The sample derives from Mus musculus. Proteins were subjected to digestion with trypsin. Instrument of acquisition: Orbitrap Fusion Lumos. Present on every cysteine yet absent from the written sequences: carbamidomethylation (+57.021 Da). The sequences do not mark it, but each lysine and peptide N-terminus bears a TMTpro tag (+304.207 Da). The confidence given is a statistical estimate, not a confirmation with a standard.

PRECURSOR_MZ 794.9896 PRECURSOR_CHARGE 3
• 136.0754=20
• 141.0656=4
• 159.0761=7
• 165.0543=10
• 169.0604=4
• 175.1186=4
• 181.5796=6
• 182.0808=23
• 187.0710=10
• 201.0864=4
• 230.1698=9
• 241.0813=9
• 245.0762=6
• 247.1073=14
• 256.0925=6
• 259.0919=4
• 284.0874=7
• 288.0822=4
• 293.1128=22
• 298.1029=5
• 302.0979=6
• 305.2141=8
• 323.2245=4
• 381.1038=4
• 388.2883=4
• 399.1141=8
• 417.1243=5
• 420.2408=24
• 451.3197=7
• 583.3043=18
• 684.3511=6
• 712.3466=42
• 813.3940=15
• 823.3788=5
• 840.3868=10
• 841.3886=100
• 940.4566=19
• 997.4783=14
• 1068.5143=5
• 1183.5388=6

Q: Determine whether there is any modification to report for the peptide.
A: No modifications to list.

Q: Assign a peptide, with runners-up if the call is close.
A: DYEEVGADSAEGDDEGEEY, almost certain

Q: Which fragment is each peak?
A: b4+ 841.3886; b3+ 712.3466; b1+ 420.2408; y1+ 182.0808; y2-H2O+ 293.1128; imm. Y 136.0754; b5+ 940.4566; b2+ 583.3043; a4+ 813.3940; b6+ 997.4783; internal AD 187.0710; internal EE-H2O 241.0813; whole tag 305.2141; internal EGD-H2O 284.0874; internal SA 159.0761; a3+ 684.3511; b8+ 1183.5388; internal DE 245.0762; internal EGD 302.0979; b4-H2O+ 823.3788; internal EGDD 417.1243; b7+ 1068.5143; internal EE 259.0919; internal GDD 288.0822; internal SA-H2O 141.0656; internal AE 201.0864

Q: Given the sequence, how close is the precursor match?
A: The calculated m/z is 794.9895, so the error is +0.1 ppm.

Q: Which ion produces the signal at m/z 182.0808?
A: The peak at m/z 182.0808 is y1+: the last residue (Y), charge 1+.

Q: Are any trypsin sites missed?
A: Zero.